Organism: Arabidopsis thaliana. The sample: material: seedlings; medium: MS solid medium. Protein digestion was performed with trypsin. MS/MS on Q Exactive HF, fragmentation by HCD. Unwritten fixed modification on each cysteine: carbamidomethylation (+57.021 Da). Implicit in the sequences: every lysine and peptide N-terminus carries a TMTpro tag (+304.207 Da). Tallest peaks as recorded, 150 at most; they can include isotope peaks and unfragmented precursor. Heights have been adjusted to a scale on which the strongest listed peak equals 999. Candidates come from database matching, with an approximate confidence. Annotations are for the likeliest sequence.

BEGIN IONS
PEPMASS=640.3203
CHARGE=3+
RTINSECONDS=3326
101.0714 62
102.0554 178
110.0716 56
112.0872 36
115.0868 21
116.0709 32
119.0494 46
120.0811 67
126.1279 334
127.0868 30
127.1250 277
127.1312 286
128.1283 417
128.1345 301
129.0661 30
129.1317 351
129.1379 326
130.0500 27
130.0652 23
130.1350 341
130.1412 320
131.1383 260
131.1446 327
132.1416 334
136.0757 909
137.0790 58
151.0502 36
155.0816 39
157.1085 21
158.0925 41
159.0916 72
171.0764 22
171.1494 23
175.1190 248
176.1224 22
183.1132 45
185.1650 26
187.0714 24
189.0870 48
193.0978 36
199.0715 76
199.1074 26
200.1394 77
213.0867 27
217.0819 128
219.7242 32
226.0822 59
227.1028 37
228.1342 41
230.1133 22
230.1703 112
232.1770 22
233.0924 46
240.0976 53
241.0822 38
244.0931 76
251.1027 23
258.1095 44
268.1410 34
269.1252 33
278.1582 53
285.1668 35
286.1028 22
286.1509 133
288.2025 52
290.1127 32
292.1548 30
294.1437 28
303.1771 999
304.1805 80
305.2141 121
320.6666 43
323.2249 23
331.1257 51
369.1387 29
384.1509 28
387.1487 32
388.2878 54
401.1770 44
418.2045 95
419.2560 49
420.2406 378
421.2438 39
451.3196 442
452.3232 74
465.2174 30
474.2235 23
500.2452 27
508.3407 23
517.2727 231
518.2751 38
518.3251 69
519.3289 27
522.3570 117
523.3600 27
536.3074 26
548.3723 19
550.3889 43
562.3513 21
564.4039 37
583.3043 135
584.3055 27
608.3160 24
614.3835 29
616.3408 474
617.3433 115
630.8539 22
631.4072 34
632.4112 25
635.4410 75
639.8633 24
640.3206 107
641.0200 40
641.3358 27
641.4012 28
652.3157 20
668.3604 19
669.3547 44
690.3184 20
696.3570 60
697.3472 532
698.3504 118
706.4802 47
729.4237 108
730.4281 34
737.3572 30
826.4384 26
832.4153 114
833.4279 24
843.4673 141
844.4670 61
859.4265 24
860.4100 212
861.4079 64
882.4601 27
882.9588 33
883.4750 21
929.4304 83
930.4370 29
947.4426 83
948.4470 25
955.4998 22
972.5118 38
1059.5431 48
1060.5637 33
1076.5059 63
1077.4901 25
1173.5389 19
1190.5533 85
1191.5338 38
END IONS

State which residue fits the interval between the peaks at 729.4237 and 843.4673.
The gap equals 114.0436 and corresponds to asparagine (N), which has a residue mass of 114.0429.

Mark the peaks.
303.18 [y2]; 136.08 [Y immonium]; 697.35 [b4]; 616.34 [y5]; 128.13 [reporter]; 420.24 [b1]; 129.13 [reporter]; 130.14 [reporter]; 132.14 [reporter]; 126.13 [reporter]; 131.14 [reporter]; 129.14 [reporter]; 130.14 [reporter]; 128.13 [reporter]; 127.13 [reporter]; 127.13 [reporter]; 131.14 [reporter]; 175.12 [y1]; 517.27 [y4]; 860.41 [b5]; 102.06 [E immonium]; 843.47 [y7]; 583.30 [b2]; 286.15 [y2-NH3]; 217.08 [int SE]; 305.21 [whole tag]; 698.35 [b4 13C]; 617.34 [y5 13C]; 832.42 [a5]; 729.42 [y6]; 640.32 [p+++]; 418.20 [y3]; 929.43 [b6-H2O]; 947.44 [b6]; 304.18 [y2 13C]; 200.14 [int NI-CO]; 244.09 [int EN]; 199.07 [int SE-H2O]; 861.41 [b5 13C]; 101.07 [Q immonium]; 844.47 [y7 13C]; 226.08 [int EN-H2O]; 137.08 [Y immonium 13C]; 331.13 [int SEN]; 1059.54 [y9]; 189.09 [int SE-CO]; 233.09 [int YS-H2O]; 401.18 [y3-NH3]; 669.35 [a4]; 158.09 [y1-NH3]; 228.13 [int NI]; 421.24 [b1 13C]; 972.51 [y8]; 518.28 [y4 13C]; 112.09 [R-NH3 immonium]; 285.17 [y2-H2O]; 730.43 [y6 13C]; 930.44 [b6-H2O 13C]; 500.25 [y4-NH3]; 584.31 [b2 13C]; 826.44 [y7-NH3]; 948.45 [b6 13C]; 251.10 [int YS]; 176.12 [y1 13C]; 157.11 [y1-H2O]

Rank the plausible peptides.
N(deam)YGGYSENIVVDQR [0.99]

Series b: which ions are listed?
b1, b2, b4, b5 and b6.

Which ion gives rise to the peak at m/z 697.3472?
m/z 697.3472 corresponds to b4, i.e. the first 4 residues (NYGG), charge 1+.

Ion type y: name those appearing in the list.
y1, y2, y3, y4, y5, y6, y7, y8 and y9.

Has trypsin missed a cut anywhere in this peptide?
Missed cleavages: none.